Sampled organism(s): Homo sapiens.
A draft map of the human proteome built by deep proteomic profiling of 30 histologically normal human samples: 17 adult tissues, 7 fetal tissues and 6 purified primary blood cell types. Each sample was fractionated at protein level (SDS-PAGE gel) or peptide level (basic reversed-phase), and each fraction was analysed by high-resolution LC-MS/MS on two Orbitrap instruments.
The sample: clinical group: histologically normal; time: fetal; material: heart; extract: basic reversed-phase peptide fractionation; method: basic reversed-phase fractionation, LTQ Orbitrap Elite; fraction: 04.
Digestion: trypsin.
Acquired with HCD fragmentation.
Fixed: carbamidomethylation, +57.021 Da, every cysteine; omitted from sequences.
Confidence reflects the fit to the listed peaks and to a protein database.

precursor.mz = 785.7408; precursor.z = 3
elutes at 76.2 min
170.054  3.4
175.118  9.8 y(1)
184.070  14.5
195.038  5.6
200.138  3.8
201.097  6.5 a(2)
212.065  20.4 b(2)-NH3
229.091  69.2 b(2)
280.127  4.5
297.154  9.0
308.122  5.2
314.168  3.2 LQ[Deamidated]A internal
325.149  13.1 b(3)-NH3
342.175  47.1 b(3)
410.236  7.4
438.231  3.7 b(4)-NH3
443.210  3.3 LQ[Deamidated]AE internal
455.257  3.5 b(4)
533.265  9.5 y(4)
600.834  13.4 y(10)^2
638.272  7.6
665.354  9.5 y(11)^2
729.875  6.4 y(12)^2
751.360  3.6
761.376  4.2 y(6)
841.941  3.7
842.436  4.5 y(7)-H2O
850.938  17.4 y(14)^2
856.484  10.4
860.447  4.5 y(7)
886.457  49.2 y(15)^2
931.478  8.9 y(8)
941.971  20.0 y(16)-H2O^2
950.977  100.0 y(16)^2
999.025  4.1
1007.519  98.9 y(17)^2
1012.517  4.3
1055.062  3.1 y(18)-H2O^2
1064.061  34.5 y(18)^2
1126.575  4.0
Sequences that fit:
1. NNLLQ[Deamidated]AELEELRAVVEQTER (prob. 0.99)
Calculated mass: 2354.2078 Da
Mass error: -3.1 ppm
Matched intensity: 86%
Neutral mass: 2354.201 Da